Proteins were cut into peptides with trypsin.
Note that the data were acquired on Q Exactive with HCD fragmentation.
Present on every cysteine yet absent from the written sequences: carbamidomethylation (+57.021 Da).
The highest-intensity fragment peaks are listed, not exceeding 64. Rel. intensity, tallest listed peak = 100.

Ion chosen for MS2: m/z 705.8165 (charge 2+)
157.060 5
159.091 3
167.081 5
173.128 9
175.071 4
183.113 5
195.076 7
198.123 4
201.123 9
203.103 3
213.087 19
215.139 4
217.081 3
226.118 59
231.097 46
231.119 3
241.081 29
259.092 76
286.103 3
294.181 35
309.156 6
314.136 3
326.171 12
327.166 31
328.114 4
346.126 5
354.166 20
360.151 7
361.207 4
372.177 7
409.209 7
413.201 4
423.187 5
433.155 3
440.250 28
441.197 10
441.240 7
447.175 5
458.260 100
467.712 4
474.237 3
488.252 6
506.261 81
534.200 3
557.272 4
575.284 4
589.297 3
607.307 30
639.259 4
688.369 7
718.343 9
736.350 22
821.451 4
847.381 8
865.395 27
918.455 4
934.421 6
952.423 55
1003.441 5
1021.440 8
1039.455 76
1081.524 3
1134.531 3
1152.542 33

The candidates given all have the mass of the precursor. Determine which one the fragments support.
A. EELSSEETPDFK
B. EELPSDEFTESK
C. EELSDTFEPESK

Option A. b and y ions matched to peaks: 11 for A, 4 for B and 6 for C.

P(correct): 99%
Ion assignments: 506.261 = y4, 259.092 = b2, 1039.455 = y9, 952.423 = y8, 231.097 = a2, 294.181 = y2, 1152.542 = y10, 607.307 = y5, 241.081 = b2-H2O, 865.395 = y7, 736.350 = y6, 354.166 = b3-H2O, 213.087 = internal PD, 441.197 = b4-H2O, 718.343 = y6-H2O, 173.128 = internal LS-CO, 201.123 = internal LS, 1021.440 = y9-H2O, 847.381 = y7-H2O, 409.209 = y3, 372.177 = b3, 934.421 = y8-H2O, 488.252 = y4-H2O, 183.113 = internal LS-H2O, 346.126 = internal SEE, 157.060 = internal SS-H2O, 447.175 = internal SEET, 328.114 = internal SEE-H2O, 467.712 = y8-H2O++, 175.071 = internal SS, 589.297 = y5-H2O, 217.081 = internal SE, 1134.531 = y10-H2O, 314.136 = internal TPD, 433.155 = internal SSEE